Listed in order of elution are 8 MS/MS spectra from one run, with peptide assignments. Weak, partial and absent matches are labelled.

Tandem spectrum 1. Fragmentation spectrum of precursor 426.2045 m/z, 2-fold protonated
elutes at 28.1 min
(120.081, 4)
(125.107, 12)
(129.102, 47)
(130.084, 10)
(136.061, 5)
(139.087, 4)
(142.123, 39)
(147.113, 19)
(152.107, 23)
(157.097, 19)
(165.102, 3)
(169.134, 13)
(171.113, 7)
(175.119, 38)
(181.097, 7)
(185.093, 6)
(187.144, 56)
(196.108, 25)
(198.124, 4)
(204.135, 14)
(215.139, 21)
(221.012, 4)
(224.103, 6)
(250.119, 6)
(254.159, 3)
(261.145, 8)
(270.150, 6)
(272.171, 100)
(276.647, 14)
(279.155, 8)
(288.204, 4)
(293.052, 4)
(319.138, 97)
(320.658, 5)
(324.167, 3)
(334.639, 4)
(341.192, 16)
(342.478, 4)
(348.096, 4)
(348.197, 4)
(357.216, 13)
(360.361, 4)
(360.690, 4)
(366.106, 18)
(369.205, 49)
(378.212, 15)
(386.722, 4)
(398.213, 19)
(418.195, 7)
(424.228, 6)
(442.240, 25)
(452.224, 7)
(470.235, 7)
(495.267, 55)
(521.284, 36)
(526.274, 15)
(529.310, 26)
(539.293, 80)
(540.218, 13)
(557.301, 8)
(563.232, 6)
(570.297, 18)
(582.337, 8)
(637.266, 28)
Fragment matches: y2 272.171, y5^2+ 319.138, y5-H3PO4 539.293, a2 187.144, y1 175.119, y5 637.266, y4-H3PO4 442.240, b2 215.139, internal-PTS(ph) 366.106, y3-H3PO4 341.192, y4 540.218, y5-H3PO4^2+ 270.150, internal-PTS(ph)-H2O 348.096, y2-H2O 254.159
Proposed peptide: LTPTS(ph)PR 0.90
Mods: phosphorylation on S5; Formula: C33H59N10O14P; Theoretical neutral mass: 850.3950 Da; Explained intensity: 44%; Bonds covered: 4 of 6; Source protein: EF-hand calcium-binding domain-containing protein 4B (CRACR2A, Q9BSW2); Position in protein: 517-523; Species: Homo sapiens; Order not shown by the fragments: L1-T2, T4-S5

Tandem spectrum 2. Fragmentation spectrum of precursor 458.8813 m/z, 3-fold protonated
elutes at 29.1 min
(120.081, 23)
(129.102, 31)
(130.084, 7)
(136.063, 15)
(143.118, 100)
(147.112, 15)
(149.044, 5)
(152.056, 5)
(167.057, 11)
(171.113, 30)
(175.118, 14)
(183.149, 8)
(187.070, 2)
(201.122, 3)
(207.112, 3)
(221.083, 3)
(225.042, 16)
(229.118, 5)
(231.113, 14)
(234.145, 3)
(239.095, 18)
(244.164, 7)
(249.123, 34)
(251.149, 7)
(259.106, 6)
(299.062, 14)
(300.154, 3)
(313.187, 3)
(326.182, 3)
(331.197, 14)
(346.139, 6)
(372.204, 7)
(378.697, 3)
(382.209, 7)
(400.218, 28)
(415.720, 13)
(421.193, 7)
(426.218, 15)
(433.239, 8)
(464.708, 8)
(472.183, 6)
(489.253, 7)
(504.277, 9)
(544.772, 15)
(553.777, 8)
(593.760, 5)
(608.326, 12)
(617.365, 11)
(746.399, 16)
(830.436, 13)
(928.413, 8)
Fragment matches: a2 143.118, y1-H2O 129.102, b2 171.113, y4-H2O 400.218, immonium F 120.081, y1 147.112, p-H3PO4^3+ 426.218, y3 331.197, y9-H3PO4 830.436, y9-H3PO4^2+ 415.720, y6 617.365, y11-H3PO4^2+ 553.777, y9 928.413, y9^2+ 464.708, y10-H3PO4^2+ 489.253, y8^2+ 421.193, y8-H3PO4^2+ 372.204, y1-NH3 130.084, internal-VE 229.118, y11-H2O^2+ 593.760, b3 300.154, y2 234.145, internal-VE-CO 201.122, y3-H2O 313.187
Proposed peptide: AVEFSS(ph)GAKSPSK 0.55; or AVEFSSGAKS(ph)PSK 0.40
Source protein: Adenomatous polyposis coli protein (APC, P25054); Position in protein: 1351-1363; Species: Homo sapiens

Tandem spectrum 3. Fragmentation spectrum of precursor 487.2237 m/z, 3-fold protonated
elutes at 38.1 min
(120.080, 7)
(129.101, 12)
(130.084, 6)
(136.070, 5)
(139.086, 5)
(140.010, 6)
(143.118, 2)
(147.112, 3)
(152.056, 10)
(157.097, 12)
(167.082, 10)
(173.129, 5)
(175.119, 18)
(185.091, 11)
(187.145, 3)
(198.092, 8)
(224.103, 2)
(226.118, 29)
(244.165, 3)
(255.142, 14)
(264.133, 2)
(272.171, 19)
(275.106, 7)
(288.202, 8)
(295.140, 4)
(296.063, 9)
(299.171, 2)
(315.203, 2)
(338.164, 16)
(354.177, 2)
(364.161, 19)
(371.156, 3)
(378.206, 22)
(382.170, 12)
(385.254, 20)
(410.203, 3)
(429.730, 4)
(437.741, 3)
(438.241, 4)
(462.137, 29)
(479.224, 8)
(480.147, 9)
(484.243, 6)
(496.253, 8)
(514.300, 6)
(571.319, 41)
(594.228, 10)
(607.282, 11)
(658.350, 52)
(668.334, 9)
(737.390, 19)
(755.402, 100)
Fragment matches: y7 755.402, y6 658.350, y5 571.319, internal-PQ 226.118, b5-H2O 462.137, y7^2+ 378.206, y3 385.254, y7-H2O 737.390, y2 272.171, y1 175.119, y2-NH3 255.142, b5-H3PO4 382.170, internal-PS-CO 157.097, internal-PS 185.091, b7-H3PO4 607.282, internal-PS-H2O 167.082, b3 296.063, b5 480.147, b6-H3PO4 479.224, y4 514.300, b4-H3PO4 295.140, internal-PSGE 371.156, internal-PSPQ 410.203
Proposed peptide: AGS(ph)PSPQPSGELPR 0.95
Mods: phosphorylation on S3; Formula: C58H95N18O24P; Theoretical neutral mass: 1458.6504 Da; Explained intensity: 72%; Bonds covered: 9 of 13; Source protein: Rho GTPase-activating protein 45 (ARHGAP45, Q92619); Position in protein: 21-34; Species: Homo sapiens; Order not shown by the fragments: A1-S3, P4-S5, P6-Q7

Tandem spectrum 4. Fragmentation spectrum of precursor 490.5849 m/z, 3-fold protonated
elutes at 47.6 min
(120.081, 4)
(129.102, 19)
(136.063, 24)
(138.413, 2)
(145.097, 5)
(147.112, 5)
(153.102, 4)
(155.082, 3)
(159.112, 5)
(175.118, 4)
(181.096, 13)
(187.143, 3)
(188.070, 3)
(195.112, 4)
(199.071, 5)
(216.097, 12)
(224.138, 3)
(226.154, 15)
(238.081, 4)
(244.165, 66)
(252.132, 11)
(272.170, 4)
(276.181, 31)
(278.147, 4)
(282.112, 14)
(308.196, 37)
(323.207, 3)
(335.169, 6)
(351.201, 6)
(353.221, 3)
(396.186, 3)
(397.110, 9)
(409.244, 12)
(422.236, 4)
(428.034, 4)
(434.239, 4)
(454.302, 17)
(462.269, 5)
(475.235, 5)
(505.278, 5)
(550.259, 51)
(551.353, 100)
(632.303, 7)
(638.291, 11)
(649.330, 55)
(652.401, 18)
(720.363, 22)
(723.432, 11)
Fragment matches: y5 551.353, y2 244.165, b7-H3PO4 649.330, b6-H3PO4 550.259, internal-PPI 308.196, y5^2+ 276.181, b8-H3PO4 720.363, y1-H2O 129.102, y6 652.401, y4 454.302, y2-H2O 226.154, b2 216.097, internal-TPPI 409.244, y7 723.432, internal-PPG 252.132, b3 397.110, internal-PPGV 351.201, y1 147.112, b2-NH3 199.071, internal-PPGVA 422.236, internal-PP 195.112, internal-PG 155.082, b4-H3PO4 396.186, y7-H2O^2+ 353.221
Proposed peptide: SQT(ph)PPGVATPPIPK 0.99
Mods: phosphorylation on T3; Formula: C63H105N16O22P; Theoretical neutral mass: 1468.7327 Da; Explained intensity: 78%; Bonds covered: 8 of 13; Source protein: Mediator of RNA polymerase II transcription subunit 1 (MED1, Q15648); Position in protein: 1049-1062; Species: Homo sapiens; Order not shown by the fragments: S1-Q2, P4-V7, P11-I12

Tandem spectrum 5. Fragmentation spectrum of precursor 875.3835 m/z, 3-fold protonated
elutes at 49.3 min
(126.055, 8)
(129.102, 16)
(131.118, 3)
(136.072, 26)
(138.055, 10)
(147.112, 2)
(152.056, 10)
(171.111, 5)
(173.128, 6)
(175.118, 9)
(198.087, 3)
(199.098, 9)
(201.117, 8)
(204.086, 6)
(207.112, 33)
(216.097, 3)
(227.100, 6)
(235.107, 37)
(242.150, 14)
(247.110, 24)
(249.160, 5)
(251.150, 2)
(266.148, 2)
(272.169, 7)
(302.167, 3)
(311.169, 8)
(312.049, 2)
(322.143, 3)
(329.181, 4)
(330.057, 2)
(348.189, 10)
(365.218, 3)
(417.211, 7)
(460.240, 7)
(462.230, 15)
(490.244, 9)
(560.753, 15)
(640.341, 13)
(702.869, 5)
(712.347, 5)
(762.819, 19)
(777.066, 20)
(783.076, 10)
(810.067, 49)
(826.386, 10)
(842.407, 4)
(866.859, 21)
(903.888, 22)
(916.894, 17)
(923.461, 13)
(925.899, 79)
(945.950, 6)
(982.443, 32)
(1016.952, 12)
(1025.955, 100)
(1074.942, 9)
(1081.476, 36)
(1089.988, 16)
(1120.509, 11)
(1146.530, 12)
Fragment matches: y18-H3PO4^2+ 1025.955, y16-H3PO4^2+ 925.899, b2 235.107, a2 207.112, y17-H3PO4^2+ 982.443, immonium Y 136.072, y13-H3PO4^2+ 762.819, y19-H3PO4^2+ 1089.988, y9^2+ 560.753, internal-LQ 242.150, y20-H3PO4^2+ 1146.530, y9 1120.509, b3 348.189, y1 175.118, y4 490.244, y18^2+ 1074.942, internal-LQS-H2O 311.169, y2 272.169, internal-LQS 329.181, internal-SIT 302.167, internal-QS-H2O 198.087, internal-QS 216.097
Proposed peptide: AYLQSITPQGYS(ph)DSEERESMPR 0.80; or AYLQSIT(ph)PQGYSDSEERESMPR 0.10
Source protein: Zinc finger E-box-binding homeobox 2 (ZEB2, O60315); Position in protein: 1111-1132; Species: Homo sapiens

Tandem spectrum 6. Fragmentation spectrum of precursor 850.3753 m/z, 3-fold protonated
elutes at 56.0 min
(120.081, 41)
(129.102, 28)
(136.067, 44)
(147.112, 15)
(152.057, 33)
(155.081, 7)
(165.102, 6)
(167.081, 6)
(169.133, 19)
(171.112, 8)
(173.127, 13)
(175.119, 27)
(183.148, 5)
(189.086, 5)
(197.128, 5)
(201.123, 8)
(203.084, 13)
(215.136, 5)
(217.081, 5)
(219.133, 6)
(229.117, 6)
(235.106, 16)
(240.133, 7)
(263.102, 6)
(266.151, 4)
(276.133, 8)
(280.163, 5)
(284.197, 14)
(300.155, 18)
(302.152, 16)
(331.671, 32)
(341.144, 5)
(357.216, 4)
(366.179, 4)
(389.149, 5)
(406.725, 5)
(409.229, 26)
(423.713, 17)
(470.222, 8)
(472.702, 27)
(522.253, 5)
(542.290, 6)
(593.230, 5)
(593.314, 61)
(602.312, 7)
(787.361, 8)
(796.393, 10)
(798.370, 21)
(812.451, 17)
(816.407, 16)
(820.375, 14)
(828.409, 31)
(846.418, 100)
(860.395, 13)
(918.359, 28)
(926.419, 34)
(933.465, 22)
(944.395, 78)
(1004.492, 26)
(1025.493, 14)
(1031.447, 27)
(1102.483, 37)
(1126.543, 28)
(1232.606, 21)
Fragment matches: y8-H3PO4 846.418, y8 944.395, y5 593.314, immonium F 120.081, b10 1102.483, y6-H3PO4^2+ 331.671, b8 918.359, y1 175.119, y8^2+ 472.702, b9 1031.447, y3 409.229, b10-H3PO4 1004.492, b9-H3PO4 933.465, b12-H3PO4 1232.606, internal-ALD 300.155, y8-H3PO4^2+ 423.713, internal-DF-CO 235.106, b8-H3PO4 820.375, internal-LD-CO 201.123, internal-FQ 276.133, internal-DF 263.102, internal-LD 229.117, b6-H3PO4 542.290
Proposed peptide: KS(ph)TGSVDYLALDFQPSS(ph)PSPHR 0.40; or KSTGS(ph)VDYLALDFQPSS(ph)PSPHR 0.30; or KST(ph)GSVDYLALDFQPSS(ph)PSPHR 0.15
Source protein: GRB2-associated-binding protein 2 (GAB2, Q9UQC2); Position in protein: 607-628; Species: Homo sapiens

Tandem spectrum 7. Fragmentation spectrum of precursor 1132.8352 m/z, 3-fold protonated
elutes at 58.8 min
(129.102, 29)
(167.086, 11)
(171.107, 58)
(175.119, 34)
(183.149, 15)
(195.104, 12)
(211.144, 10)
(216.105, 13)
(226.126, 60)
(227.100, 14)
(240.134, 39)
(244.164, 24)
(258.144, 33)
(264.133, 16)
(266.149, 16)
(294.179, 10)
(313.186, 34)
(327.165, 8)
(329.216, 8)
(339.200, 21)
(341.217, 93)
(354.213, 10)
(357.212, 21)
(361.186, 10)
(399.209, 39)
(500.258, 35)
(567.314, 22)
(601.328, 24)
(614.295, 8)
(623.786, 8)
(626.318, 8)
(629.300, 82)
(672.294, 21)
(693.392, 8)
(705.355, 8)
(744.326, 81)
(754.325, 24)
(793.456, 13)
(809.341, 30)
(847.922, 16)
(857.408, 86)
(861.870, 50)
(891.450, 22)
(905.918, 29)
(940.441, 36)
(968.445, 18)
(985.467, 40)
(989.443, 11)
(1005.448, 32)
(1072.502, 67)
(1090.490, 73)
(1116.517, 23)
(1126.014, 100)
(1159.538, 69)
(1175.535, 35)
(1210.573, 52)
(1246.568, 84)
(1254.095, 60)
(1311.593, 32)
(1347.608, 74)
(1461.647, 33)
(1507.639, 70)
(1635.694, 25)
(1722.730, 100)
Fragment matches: y15 1722.730, y21^2+ 1126.014, y7 857.408, y11 1246.568, y5 629.300, y6 744.326, y12 1347.608, y20^2+ 1090.490, y13 1507.639, y10 1159.538, y9 1072.502, y15^2+ 861.870, y8 985.467, y3 399.209, internal-SGI-H2O 240.134, y4 500.258, y1 175.119, internal-SGI 258.144, y18^2+ 1005.448, y14-H2O^2+ 809.341, y14 1635.694, y13^2+ 754.325, a3 244.164, y8-NH3 968.445, y11^2+ 623.786
Proposed peptide: IGTS(ph)TSFDSGIAGLSSISQC(cam)TSSSQLDETSHR 0.30; or IGTSTS(ph)FDSGIAGLSSISQC(cam)TSSSQLDETSHR 0.20; or IGTSTSFDS(ph)GIAGLSSISQC(cam)TSSSQLDETSHR 0.20; or IGTST(ph)SFDSGIAGLSSISQC(cam)TSSSQLDETSHR 0.15
Source protein: Kinesin-like protein KIF20A (KIF20A, O95235); Position in protein: 251-282; Species: Homo sapiens

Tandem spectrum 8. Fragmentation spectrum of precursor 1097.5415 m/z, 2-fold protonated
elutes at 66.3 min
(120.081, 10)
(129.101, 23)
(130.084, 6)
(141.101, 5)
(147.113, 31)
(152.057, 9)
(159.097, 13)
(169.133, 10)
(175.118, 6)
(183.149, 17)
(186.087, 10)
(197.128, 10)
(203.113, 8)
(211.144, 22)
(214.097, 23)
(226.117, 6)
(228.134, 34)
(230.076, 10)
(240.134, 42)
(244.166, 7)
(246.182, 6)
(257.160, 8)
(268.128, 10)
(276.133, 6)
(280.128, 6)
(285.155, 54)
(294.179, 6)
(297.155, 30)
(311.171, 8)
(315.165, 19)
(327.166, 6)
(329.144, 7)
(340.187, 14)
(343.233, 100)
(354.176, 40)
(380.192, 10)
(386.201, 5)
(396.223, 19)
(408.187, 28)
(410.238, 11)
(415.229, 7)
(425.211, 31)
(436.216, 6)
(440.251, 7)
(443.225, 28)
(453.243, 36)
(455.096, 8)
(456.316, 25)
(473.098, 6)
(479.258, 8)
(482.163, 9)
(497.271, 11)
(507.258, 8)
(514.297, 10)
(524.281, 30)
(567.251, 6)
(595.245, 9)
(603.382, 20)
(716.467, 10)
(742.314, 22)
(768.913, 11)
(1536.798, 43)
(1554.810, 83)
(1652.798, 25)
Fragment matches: y3 343.233, y14-H3PO4 1554.810, internal-VQG 285.155, b3-H2O 240.134, y1 147.113, b5-H2O 425.211, internal-SVQ-H2O 297.155, b6-H2O 524.281, b5 443.225, y14 1652.798, y4 456.316, y1-H2O 129.101, y5 603.382, internal-SVQ 315.165, internal-PLE 340.187, y6 716.467, immonium F 120.081, a5 415.229, y2 246.182, y1-NH3 130.084, b4 386.201
Proposed peptide: ASVQGVPLES(ph)SNNDIFLPVK 0.55; or ASVQGVPLESS(ph)NNDIFLPVK 0.30
Source protein: Mis18-binding protein 1 (MIS18BP1, Q6P0N0); Position in protein: 182-201; Species: Homo sapiens

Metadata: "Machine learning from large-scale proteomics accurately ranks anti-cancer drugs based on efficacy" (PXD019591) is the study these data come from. The sample was obtained from Homo sapiens. Recorded for this sample: material: cancer cell line. The proteins had been digested by trypsin. Measured on Q Exactive Plus.